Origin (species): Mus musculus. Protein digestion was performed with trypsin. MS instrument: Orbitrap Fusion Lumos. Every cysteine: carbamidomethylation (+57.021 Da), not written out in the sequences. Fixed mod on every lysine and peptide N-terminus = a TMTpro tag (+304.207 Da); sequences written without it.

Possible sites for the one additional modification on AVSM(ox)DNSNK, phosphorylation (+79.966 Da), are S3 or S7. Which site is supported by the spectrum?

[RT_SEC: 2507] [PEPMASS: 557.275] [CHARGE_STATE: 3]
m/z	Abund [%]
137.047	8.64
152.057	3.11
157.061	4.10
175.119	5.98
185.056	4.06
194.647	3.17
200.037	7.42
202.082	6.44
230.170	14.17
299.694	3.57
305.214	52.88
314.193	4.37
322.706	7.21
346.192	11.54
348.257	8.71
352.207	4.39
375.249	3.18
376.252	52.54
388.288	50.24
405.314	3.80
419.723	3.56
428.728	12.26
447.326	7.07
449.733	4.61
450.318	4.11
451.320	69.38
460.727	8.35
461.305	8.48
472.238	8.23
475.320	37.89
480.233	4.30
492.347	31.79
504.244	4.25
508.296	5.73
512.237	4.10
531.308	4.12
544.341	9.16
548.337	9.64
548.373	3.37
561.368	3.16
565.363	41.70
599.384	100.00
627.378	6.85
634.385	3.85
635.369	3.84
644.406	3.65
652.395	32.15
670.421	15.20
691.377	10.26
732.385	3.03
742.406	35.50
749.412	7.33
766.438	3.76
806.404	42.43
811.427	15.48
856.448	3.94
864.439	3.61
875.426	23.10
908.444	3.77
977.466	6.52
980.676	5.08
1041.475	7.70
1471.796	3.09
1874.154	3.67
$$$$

The peptide is AVS(ph)M(ox)DNSNK; the site is S3. Looking at y3 at 652.395 and y4 at 766.438, the match is with S3, not with S7.

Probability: 0.99
Fragment matches:
305.214 → tag ion
348.257 → a1
376.252 → b1
447.326 → a2
451.320 → y1
475.320 → b2
544.341 → b3-H3PO4
548.337 → y2-NH3
565.363 → y2
634.385 → y3-H2O
635.369 → y3-NH3
652.395 → y3
691.377 → b4-H3PO4
749.412 → y4-NH3
766.438 → y4
806.404 → b5-H3PO4
864.439 → y5-NH3